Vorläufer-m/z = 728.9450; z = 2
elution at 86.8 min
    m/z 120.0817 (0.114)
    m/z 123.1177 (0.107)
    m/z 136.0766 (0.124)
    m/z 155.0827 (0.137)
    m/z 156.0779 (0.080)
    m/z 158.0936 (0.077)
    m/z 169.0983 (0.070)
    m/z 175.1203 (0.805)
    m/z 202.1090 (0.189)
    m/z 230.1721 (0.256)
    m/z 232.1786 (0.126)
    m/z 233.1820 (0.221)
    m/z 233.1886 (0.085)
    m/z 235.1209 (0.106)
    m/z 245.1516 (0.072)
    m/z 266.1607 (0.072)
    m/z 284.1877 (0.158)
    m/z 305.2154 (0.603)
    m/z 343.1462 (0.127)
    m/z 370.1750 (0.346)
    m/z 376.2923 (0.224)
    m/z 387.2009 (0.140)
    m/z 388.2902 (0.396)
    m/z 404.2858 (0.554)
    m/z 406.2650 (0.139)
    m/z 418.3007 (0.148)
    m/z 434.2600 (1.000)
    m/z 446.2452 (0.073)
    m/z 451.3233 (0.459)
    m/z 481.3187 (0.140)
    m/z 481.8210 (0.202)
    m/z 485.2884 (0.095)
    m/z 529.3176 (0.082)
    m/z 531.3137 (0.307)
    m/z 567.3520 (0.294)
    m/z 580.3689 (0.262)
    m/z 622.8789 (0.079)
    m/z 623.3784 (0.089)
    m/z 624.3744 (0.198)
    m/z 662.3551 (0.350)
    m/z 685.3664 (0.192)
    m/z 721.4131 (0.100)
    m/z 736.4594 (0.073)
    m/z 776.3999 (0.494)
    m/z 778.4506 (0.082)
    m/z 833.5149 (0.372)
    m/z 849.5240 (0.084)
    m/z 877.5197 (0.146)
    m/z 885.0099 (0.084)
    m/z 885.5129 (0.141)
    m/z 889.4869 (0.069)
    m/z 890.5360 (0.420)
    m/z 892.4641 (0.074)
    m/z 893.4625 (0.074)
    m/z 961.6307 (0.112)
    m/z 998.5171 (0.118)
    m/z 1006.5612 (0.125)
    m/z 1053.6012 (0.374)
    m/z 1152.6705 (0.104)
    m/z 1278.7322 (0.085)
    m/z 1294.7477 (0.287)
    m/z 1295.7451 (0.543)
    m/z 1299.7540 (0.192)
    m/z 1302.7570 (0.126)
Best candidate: [TMTpro]-VYGPGVEK[TMTpro] (prob. 0.99)
Chemical formula: C55[13C]14H111N11[15N]4O18; Monoisotopic mass: 1455.8583 Da; Error: +11.8 ppm; Matched intensity: 32%; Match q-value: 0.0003; Source protein: Filamin-C (Flnc, Q8VHX6); Observed mass: 1455.875 Da
Interpreted peaks: 451.3233 (y1 +K[TMTpro]) | 580.3689 (y2 +E) | 736.4594 (y4 +GV) | 833.5149 (y5 +P) | 890.5360 (y6 +G) | 1053.6012 (y7 +Y) | 404.2858 (b1 +[TMTpro]-V) | 567.3520 (b2 +Y) | 624.3744 (b3 +G) | 778.4506 (b5 +PG) | 877.5197 (b6 +V) | 1006.5612 (b7 +E) | 376.2923 (a1) | 849.5240 (a6) | 136.0766 (imm(Y)) | 305.2154 (intact tag)

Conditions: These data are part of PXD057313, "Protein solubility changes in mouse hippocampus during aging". Taxonomy: Mus musculus. Experimental condition: run type: fraction series; material: hippocampus; fraction: 1. Proteolysis: trypsin. Spectra were acquired by HCD fragmentation; the instrument was Orbitrap Exploris 480.